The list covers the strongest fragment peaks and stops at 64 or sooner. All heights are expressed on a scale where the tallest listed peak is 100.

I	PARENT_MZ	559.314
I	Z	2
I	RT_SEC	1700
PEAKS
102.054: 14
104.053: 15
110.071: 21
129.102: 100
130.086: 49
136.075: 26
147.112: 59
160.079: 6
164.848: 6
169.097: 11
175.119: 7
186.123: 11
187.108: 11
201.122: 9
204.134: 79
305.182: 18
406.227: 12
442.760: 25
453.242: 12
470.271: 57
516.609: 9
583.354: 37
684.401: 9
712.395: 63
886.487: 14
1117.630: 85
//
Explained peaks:
  147.112 y1 +K
  204.134 y2 +G
  305.182 y3 +T
  406.227 y4 +T
  470.271 b4
  583.354 b5 +L
  712.395 b6 +E
  129.102 y1-18
  130.086 y1-17
  186.123 y2-18
  187.108 y2-17
  453.242 b4-17
  684.401 a6
  102.054 immonium E
Sequence: RALELETTGK (99%)
Modified residues: none; Formula: C47H84N14O17; Calculated mass: 1116.6139 Da; Intensity explained: 69%; Bonds covered: 6 of 9; Protein match: DUF2225 domain-containing protein (HMPREF9195_01828, A0AA87TED6); Residues: 192-201; Order not fixed by the main ion series: R1-E4

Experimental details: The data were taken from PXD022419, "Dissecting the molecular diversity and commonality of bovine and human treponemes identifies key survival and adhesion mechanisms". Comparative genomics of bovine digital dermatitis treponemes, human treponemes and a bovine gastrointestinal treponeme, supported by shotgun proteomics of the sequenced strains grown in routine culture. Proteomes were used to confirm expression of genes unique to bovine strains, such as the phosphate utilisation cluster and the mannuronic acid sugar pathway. Experimental condition: material: cell pellet. Enzyme used for proteolysis: trypsin. Spectrometer: Q Exactive.